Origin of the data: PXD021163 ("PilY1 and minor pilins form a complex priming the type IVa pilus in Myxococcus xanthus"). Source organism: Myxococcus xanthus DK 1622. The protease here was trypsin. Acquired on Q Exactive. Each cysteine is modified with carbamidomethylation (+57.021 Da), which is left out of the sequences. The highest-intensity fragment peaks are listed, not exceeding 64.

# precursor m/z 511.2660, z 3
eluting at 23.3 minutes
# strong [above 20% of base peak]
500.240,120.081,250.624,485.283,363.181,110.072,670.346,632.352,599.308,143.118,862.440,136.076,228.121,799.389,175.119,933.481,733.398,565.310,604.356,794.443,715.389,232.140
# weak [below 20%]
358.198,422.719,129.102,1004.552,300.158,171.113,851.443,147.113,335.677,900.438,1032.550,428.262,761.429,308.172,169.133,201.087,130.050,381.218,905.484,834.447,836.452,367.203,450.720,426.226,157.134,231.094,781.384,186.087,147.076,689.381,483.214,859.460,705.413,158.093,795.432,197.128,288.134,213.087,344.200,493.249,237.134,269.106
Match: RATVGFTEAVHMGR 0.99
Chemical formula: C65H106N22O19S; Calculated monoisotopic mass: 1530.7725 Da; Precursor mass error: +2.4 ppm; Share of listed intensity explained: 77%; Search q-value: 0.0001; Source protein: Lipoprotein (MXAN_5737, Q1D0E9); Precursor neutral mass: 1530.776 Da; Residues the ladder does not order: R1-V4
Peaks accounted for:
110.072 imm H
120.081 imm F
143.118 internal AV-CO
158.093 y(1)-NH3
171.113 internal AV
175.119 y(1)
201.087 internal EA
232.140 y(2)
237.134 internal VH
250.624 y(4)++
269.106 internal HM
300.158 y(5)++
308.172 internal AVH
335.677 y(6)++
358.198 b(7)-H2O++
363.181 y(3)
367.203 b(7)++
422.719 b(8)-H2O++
428.262 b(4)
450.720 y(8)++
483.214 y(4)-NH3
485.283 b(5)
500.240 y(4)
599.308 y(5)
604.356 a(6)
632.352 b(6)
670.346 y(6)
715.389 b(7)-H2O
733.398 b(7)
781.384 y(7)-H2O
799.389 y(7)
834.447 a(8)
862.440 b(8)
900.438 y(8)
905.484 a(9)
933.481 b(9)
1004.552 a(10)
1032.550 b(10)